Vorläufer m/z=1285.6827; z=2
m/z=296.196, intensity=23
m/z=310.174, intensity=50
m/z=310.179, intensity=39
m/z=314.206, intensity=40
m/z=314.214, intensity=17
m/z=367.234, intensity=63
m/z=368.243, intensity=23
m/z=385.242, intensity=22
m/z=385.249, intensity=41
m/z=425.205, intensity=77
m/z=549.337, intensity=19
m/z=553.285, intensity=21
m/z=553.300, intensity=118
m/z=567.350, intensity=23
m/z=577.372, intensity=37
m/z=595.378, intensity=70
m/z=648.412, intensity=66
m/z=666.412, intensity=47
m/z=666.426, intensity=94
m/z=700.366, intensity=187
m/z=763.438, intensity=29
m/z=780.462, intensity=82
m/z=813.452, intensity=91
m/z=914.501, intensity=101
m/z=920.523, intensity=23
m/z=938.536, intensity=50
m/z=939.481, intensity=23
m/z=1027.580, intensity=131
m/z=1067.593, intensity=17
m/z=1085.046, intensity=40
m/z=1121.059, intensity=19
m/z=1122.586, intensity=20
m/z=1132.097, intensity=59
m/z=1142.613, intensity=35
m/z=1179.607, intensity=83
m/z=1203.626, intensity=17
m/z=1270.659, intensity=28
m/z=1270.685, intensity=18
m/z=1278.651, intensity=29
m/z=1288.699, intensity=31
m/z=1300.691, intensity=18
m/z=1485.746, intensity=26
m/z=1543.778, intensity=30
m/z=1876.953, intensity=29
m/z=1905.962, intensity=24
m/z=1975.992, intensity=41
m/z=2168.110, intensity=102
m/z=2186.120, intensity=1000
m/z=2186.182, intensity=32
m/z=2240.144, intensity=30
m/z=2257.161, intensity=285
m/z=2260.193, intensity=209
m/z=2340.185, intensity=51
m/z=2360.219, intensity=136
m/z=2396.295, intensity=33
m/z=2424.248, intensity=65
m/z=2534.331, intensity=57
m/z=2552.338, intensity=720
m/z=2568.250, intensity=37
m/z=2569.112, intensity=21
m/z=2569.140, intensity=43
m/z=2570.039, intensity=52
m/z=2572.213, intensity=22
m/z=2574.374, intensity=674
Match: LVTAPLANGTFNTQDLTLFKDYK
Estimated confidence: secure
Runners-up: none found
Modified residues: none; Mass error: +3.1 ppm; Matched intensity: 56%; Observed mass: 2569.351 Da
Assigned peaks:
- 296.20: b3-H2O
- 310.17: y2
- 314.21: b3
- 367.23: b4-H2O
- 385.24: b4
- 425.21: y3
- 553.30: y4
- 577.37: b6-H2O
- 595.38: b6
- 648.41: b7-H2O
- 666.41: b7
- 700.37: y5
- 763.44: b8-NH3
- 780.46: b8
- 813.45: y6
- 914.50: y7
- 920.52: b10-H2O
- 938.54: b10
- 1027.58: y8
- 1067.59: b11-H2O
- 1085.05: y19-NH3^2
- 1122.59: b21-NH3^2
- 1142.61: y9
- 1179.61: y21^2
- 1203.63: b22-H2O^2
- 1270.66: y10
- 1300.69: b13
- 1485.75: y12
- 1543.78: b15
- 1975.99: y17
- 2168.11: y19-H2O
- 2186.12: y19
- 2240.14: y20-NH3
- 2257.16: y20
- 2340.19: y21-H2O
- 2424.25: b22

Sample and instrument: Sample origin: Chryseobacterium nematophagum. Overnight culture supernatants were filtered and proteins precipitated with TCA, then digested with trypsin by FASP. Peptides were run by nanoLC on a C18 Aurora column coupled to a timsTOF HT in DDA-PASEF mode. Experimental condition: material: culture supernatant (secreted proteins); genotype: wild type; time: overnight culture; extract: TCA precipitation. Digestion enzyme: trypsin. The spectra were recorded on timsTOF HT.